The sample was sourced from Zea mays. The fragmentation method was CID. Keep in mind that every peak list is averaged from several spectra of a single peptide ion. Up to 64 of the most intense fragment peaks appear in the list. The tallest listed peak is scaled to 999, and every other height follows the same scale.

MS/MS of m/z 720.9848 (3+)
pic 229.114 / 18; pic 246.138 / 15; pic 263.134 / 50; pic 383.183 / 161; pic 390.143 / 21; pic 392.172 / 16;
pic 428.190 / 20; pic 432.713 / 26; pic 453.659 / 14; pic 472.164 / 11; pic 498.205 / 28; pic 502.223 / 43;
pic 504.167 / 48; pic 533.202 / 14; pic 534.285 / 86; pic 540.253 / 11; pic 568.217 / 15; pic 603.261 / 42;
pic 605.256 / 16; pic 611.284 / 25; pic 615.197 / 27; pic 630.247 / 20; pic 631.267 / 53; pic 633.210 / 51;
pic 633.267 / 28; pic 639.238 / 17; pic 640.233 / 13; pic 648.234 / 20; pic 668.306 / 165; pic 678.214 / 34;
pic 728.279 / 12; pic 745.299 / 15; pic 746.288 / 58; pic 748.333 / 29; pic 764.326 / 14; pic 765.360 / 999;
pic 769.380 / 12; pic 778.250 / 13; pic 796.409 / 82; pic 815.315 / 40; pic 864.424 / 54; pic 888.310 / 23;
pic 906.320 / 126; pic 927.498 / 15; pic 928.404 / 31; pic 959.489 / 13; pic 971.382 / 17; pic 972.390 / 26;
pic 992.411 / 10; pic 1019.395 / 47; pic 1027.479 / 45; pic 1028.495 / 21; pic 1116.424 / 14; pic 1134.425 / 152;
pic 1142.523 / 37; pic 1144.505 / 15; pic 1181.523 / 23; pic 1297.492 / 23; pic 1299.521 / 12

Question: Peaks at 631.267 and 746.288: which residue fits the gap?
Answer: Difference 115.021, in line with aspartate (D) (residue mass 115.027).

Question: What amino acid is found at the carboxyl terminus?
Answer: Arginine, i.e. R.

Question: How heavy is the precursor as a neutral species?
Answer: 2159.933 Da, the result of (m/z minus 1.00728) times 3.

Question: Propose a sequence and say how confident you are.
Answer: VEC(+57.02)IEDC(+57.02)IDYVPGIC(+57.02)YR - firm, 99%

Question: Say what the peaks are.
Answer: [(229.114, "b2"), (263.134, "internal YV"), (383.183, "y6^2+"), (392.172, "internal IDY"), (428.190, "internal PGIC(+57.02)"), (432.713, "y7^2+"), (498.205, "y3"), (502.223, "b4"), (504.167, "internal DC(+57.02)ID"), (603.261, "a5"), (611.284, "y4"), (631.267, "b5"), (668.306, "y5"), (728.279, "b6-18"), (746.288, "b6"), (748.333, "y6-17"), (765.360, "y6"), (864.424, "y7"), (888.310, "b7-18"), (906.320, "b7"), (1019.395, "b8"), (1027.479, "y8"), (1028.495, "y8 isotope"), (1116.424, "b9-18"), (1134.425, "b9"), (1142.523, "y9"), (1297.492, "b10")]

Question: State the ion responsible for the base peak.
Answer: That's y6 at m/z 765.360, in other words the last 6 residues (PGICYR), charge 1+.

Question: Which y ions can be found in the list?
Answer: y3, y4, y5, y6, y7, y8 and y9.